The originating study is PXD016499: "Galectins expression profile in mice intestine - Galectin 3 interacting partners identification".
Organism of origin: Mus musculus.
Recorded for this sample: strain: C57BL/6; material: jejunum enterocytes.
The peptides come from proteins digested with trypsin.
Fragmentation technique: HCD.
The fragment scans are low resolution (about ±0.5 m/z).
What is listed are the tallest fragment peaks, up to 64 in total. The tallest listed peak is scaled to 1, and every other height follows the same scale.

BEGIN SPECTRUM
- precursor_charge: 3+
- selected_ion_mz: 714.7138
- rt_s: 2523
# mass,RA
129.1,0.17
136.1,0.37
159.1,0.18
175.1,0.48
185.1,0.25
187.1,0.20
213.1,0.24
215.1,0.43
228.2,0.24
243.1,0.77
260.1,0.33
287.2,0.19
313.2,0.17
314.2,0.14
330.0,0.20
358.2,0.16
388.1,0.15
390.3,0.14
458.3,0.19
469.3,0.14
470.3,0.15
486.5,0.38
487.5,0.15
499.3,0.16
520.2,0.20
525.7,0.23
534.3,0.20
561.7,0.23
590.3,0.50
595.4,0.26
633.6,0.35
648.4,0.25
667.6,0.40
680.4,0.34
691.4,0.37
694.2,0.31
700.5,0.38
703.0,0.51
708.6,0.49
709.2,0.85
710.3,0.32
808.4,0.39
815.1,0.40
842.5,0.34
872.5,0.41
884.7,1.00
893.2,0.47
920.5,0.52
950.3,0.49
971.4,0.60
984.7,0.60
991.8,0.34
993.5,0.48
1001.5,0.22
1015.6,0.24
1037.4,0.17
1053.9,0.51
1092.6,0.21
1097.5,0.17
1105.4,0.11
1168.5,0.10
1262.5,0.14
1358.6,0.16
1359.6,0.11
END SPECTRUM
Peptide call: AASGAPLRPATVLGTMEMGRR [0.99]
PTMs: none
Elemental formula: C89H156N30O27S2
Matched intensity: 26%
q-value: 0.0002
From protein: Aflatoxin B1 aldehyde reductase member 2 (Akr7a2, Q8CG76)
Protein's organism: Mus musculus
Measured neutral mass: 2141.120 Da
Residues the ladder does not order: S3-G4, L7-T11, E17-M18, G19-R20
Peak annotations:
- 175.1: y1
- 388.1: y3
- 648.4: y5
- 390.3: y6^2+
- 469.3: y8^2+
- 893.2: y16^2+
- 667.6: y19^3+
- 691.4: y20^3+
- 287.2: b4
- 358.2: b5
- 228.2: b6^2+
- 993.5: b11
- 1092.6: b12
- 1262.5: b14
- 984.7: b20^2+
- 313.2: y2-H2O
- 525.7: y9^2+ or y14^3+
- 708.6: precursor-H2O^3+